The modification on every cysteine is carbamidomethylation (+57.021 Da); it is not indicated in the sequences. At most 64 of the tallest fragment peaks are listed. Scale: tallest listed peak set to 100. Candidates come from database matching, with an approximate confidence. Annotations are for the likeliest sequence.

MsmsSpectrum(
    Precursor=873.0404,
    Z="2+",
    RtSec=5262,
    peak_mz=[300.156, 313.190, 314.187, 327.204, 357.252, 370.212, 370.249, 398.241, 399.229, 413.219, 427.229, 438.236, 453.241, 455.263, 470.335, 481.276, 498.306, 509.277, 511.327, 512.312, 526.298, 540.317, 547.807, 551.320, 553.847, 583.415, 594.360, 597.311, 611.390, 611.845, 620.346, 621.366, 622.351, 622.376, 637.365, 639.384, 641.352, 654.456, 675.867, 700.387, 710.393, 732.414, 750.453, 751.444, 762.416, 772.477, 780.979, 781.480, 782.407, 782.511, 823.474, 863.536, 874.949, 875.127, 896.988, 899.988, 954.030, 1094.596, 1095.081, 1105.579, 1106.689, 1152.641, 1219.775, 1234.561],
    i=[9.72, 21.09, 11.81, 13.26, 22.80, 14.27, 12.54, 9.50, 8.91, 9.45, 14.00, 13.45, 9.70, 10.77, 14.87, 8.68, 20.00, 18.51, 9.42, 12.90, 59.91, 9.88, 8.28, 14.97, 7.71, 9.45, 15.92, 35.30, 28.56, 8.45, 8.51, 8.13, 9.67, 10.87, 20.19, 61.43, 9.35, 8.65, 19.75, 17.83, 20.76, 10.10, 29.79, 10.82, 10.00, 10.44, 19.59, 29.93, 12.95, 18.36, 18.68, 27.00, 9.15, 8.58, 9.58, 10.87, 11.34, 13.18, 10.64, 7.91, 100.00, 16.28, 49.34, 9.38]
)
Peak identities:
| m/z | ion |
|---|---|
| 357.252 | y3+ |
| 470.335 | y4+ |
| 583.415 | y5+ |
| 654.456 | y6+ |
| 782.511 | y7+ |
| 1106.689 | y10+ |
| 553.847 | y10++ |
| 1219.775 | y11+ |
| 780.979 | y15++ |
| 313.190 | b3+ |
| 370.212 | b4+ |
| 427.229 | b5+ |
| 526.298 | b6+ |
| 639.384 | b7+ |
| 772.477 | y15-NH3++ |
| 509.277 | b6-NH3+ |
| 621.366 | b7-H2O+ |
| 622.351 | b7-NH3+ |
| 498.306 | a6+ |
| 611.390 | a7+ |
| 327.204 | internal GGVL |
| 637.365 | internal PNIQAI |
| 781.480 | y15++ iso1 |
Candidate sequences:
#1 IAQGGVLPNIQAILLPK (high, 99%)
Mods: none | Theoretical neutral mass: 1744.0611 Da | Intensity explained: 52% | Bonds covered: 11 of 16 | Neutral mass: 1744.066 Da | Peptide ends: one end was not made by the enzyme

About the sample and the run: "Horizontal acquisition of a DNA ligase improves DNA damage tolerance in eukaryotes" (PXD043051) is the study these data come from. The origin of the sample is Adineta vaga. The sample: material: whole animal soluble protein extract. The digesting enzyme was trypsin. Instrument = timsTOF Pro.